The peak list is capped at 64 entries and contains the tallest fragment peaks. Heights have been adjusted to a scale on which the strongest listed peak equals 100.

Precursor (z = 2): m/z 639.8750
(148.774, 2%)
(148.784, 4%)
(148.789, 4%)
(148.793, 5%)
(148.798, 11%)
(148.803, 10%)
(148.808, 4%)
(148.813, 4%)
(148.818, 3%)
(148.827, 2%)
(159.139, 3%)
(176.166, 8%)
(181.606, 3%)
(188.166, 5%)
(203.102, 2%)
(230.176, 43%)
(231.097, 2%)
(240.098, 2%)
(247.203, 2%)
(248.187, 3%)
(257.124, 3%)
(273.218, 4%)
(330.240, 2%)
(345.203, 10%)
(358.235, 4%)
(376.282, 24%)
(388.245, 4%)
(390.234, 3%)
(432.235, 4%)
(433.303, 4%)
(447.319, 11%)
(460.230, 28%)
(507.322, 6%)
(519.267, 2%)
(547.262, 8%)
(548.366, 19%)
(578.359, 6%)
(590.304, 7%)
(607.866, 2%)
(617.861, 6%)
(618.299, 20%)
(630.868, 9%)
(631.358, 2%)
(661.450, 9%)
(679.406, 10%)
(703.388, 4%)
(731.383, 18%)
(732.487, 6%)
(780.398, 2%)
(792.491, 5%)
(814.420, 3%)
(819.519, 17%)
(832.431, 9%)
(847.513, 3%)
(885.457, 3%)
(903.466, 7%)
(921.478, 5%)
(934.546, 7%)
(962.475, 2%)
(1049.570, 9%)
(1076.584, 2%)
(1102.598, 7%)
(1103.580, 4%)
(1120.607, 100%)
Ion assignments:
345.203  b1
358.235  y5-NH3++
376.282  y1
432.235  a2
447.319  y2
460.230  b2
519.267  a3
547.262  b3
548.366  y3
590.304  a4
618.299  b4
630.868  p-H2O++
631.358  p-NH3++
661.450  y4
703.388  a5
731.383  b5
732.487  y5
814.420  b6-H2O
819.519  y6
832.431  b6
885.457  b7-H2O
903.466  b7
934.546  y7
Matches: {"(tmt)-DDSAITAK(tmt)": "near certain, 99%"}
Monoisotopic mass: 1277.7233 Da
Matched intensity: 43%
Backbone bonds with an ion: 7 of 7
Taxon: Escherichia coli
Observed mass: 1277.735 Da
Termini: one end was not made by the enzyme

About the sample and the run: Taxonomy: Escherichia coli. Recorded for this sample: strain: DH5-alpha; material: cell lysate digest; medium: LB broth. The protease used was trypsin. Mass spectrometer Orbitrap Fusion, fragmentation HCD.